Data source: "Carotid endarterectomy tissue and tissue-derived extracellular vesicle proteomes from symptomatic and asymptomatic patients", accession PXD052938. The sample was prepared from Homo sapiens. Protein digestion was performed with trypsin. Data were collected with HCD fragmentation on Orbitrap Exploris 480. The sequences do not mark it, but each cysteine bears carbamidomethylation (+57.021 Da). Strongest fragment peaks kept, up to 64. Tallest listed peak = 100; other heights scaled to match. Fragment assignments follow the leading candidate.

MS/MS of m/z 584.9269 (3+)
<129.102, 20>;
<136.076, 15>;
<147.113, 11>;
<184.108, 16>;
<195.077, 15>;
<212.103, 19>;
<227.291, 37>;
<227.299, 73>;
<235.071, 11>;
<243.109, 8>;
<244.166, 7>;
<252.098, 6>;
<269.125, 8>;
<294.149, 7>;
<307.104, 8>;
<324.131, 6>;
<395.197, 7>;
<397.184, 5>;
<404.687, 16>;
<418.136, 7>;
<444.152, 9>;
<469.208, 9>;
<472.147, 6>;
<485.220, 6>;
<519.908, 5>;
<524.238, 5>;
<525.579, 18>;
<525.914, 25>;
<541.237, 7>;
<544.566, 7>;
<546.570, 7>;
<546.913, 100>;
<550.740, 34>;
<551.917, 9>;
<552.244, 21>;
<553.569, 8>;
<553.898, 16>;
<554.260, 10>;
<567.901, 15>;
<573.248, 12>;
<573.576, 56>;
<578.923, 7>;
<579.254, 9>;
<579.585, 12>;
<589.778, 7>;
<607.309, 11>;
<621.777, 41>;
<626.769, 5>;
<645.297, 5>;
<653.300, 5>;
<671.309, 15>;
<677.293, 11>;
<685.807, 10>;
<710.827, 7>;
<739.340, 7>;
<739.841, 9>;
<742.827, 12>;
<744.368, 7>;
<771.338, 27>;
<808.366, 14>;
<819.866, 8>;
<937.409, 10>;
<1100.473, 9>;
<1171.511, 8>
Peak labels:
m/z 147.11: y1
m/z 294.15: y2
m/z 395.20: y3
m/z 524.24: y4
m/z 671.31: y5
m/z 808.37: y6
m/z 404.69: y6^2
m/z 937.41: y7
m/z 469.21: y7^2
m/z 1100.47: y8
m/z 550.74: y8^2
m/z 1171.51: y9
m/z 621.78: y10^2
m/z 685.81: y11^2
m/z 742.83: y12^2
m/z 771.34: y13^2
m/z 819.87: y14^2
m/z 546.91: y14^3
m/z 212.10: b2
m/z 269.13: b3
m/z 653.30: b7
m/z 129.10: y1-H2O
m/z 607.31: y5-CH4SO
m/z 744.37: y6-CH4SO
m/z 589.78: y10-CH4SO^2
m/z 677.29: y11-NH3^2
m/z 710.83: y12-CH4SO^2
m/z 739.34: y13-CH4SO^2
m/z 195.08: b2-NH3
m/z 252.10: b3-NH3
m/z 184.11: a2
m/z 578.92: p-H2O^3
m/z 579.25: p-NH3^3
m/z 397.18: int. PGNQ
m/z 136.08: imm(Y)
m/z 579.59: p-NH3^3 13C
m/z 739.84: y13-CH4SO^2 13C
Best match: NPGNQAAYEHFETM(ox)K 99%
Chemical formula: C75H109N21O26S
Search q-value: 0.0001
From protein: Vinculin (VCL, P18206)
Residues: 685-699
Protein's organism: Homo sapiens
Neutral mass: 1751.759 Da
Residues the ladder does not order: none